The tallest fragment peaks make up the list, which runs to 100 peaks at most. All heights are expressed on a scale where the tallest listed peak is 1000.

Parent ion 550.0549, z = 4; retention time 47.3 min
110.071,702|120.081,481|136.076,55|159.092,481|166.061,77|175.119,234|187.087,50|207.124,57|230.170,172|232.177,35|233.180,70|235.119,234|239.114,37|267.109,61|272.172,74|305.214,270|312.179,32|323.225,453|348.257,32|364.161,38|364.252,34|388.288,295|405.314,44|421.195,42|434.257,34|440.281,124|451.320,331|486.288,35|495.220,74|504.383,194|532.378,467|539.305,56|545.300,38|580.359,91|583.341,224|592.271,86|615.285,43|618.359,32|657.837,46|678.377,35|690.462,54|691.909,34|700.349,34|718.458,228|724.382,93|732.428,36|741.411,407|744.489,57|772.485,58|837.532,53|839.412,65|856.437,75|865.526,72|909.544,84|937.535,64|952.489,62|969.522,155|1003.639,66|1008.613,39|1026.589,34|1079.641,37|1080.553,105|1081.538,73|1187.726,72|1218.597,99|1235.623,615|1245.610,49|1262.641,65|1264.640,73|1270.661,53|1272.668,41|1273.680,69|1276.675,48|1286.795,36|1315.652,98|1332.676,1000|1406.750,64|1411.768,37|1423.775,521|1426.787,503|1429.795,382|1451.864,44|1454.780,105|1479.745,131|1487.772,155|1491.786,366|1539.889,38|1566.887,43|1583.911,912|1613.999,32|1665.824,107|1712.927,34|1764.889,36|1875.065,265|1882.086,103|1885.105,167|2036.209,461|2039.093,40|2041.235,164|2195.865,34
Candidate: [+304.2071]-KVWFPHELDGQGARPR 98%
PTMs: a TMTpro tag on the N-terminus
Formula: C94[13C]7H154N28[15N]2O25
Calculated mass: 2196.1877 Da
Precursor mass error: +1.3 ppm
Intensity explained: 48%
Measured neutral mass: 2196.190 Da
Residues the ladder does not order: H6-E7, G10-R14
Peak labels:
  175.119 y1
  272.172 y2
  741.411 y7
  856.437 y8
  969.522 y9
  1235.623 y11
  1332.676 y12
  1479.745 y13
  1665.824 y14
  1764.889 y15
  532.378 b2
  718.458 b3
  865.526 b4
  539.305 y5-NH3
  724.382 y7-NH3
  839.412 y8-NH3
  952.489 y9-NH3
  1080.553 y10-H2O
  1081.538 y10-NH3
  1218.597 y11-NH3
  1315.652 y12-NH3
  657.837 y12-H2O++
  405.314 a1
  504.383 a2
  690.462 a3
  837.532 a4
  207.124 int(PH-CO)
  235.119 int(PH)
  239.114 int(HE-CO)
  267.109 int(HE)
  364.161 int(PHE)
  495.220 int(HELD)
  592.271 int(PHELD)
  110.071 imm H
  120.081 imm F
  159.092 imm W
  305.214 whole tag

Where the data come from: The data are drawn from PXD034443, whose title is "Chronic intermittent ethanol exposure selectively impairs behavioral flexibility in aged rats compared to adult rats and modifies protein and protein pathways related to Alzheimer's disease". Sampled organism(s): Rattus norvegicus. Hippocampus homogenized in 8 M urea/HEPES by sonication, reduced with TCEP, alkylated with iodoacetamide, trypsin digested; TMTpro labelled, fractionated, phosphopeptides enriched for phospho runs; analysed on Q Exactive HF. Experimental condition: material: hippocampus; time: young adult (8 weeks old at start); tmt mix: ethanol gavage and water gavage rats; fraction: 7. Peptides were generated by digestion with trypsin. Acquisition was done on Q Exactive HF.